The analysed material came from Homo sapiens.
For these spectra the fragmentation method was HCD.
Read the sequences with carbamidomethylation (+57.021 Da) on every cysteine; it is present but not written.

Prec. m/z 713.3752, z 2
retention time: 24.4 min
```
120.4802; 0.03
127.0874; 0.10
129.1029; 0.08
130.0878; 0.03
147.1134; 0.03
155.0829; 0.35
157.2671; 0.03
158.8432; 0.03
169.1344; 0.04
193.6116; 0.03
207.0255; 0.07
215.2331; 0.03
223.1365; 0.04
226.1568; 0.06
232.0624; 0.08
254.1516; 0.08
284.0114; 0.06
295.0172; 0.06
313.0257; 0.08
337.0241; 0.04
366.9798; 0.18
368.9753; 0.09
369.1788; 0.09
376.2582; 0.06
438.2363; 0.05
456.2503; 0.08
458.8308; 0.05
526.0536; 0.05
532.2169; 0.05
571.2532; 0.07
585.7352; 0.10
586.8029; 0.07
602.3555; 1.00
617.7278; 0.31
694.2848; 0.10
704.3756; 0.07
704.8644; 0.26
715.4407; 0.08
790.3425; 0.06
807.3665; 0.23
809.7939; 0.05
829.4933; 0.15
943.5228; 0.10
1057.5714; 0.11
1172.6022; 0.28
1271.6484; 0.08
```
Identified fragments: y1 147.11, y3 376.26, y5 602.36, y6 715.44, y8 943.52, y9 1057.57, y10 1172.60, y10^2 586.80, b2 155.08, b3 254.15, b4 369.18, y1-18 129.10, y1-17 130.09, b7-17 694.28, b8-17 807.37, a2 127.09, a3 226.16, precursor-18^2 704.38, precursor-17^2 704.86, internal PETK 456.25
Sequences that fit: {"GPVDNNNIPETKK": "99%"}
Mods: none | Molecular formula: C60H100N18O22 | Precursor error: +6.9 ppm | Source protein: Amyloid-beta A4 precursor protein-binding family A member 2 (APBA2, Q99767) | Position in protein: 335-347 | Taxon: Homo sapiens | Observed mass: 1424.736 Da | Order not shown by the fragments: G1-P2, P9-E10, T11-K12